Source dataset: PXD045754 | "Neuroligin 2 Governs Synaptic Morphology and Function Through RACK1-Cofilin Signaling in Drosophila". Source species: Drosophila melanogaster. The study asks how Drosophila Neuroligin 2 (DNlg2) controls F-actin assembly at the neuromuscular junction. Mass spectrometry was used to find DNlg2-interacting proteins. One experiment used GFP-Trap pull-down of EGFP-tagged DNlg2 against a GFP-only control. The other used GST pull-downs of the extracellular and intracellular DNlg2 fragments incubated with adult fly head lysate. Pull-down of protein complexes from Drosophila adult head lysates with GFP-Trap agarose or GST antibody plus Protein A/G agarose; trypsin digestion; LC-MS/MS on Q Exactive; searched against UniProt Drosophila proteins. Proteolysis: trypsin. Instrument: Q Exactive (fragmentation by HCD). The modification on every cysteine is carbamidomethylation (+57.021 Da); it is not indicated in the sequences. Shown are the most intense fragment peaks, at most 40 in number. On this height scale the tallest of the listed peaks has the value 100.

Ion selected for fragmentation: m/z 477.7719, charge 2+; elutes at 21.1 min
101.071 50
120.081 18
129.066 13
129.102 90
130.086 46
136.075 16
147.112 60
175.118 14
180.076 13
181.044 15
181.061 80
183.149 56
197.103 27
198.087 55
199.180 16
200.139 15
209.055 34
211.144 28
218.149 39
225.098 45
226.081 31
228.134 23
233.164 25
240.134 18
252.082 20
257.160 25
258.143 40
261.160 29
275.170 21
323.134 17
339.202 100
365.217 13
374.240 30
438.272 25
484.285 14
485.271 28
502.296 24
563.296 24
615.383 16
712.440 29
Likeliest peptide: QNPIQVQK, secure, 99%
Modifications: none | Molecular formula: C41H71N13O13 | Cleavages seen: 6 of 7 | Protein's organism: Drosophila melanogaster | Measured neutral mass: 953.529 Da | Order not shown by the fragments: Q1-N2
Assigned peaks: 101.07 = a1 | 129.10 = y1-H2O | 130.09 = y1-NH3 | 147.11 = y1 | 225.10 = b2-H2O | 226.08 = b2-NH3 | 257.16 = y2-H2O | 258.14 = y2-NH3 | 275.17 = y2 | 323.13 = b3-NH3 | 339.20 = internal PIQ | 374.24 = y3 | 438.27 = internal PIQV | 484.29 = y4-H2O | 485.27 = y4-NH3 | 502.30 = y4 | 563.30 = b5-H2O | 615.38 = y5 | 712.44 = y6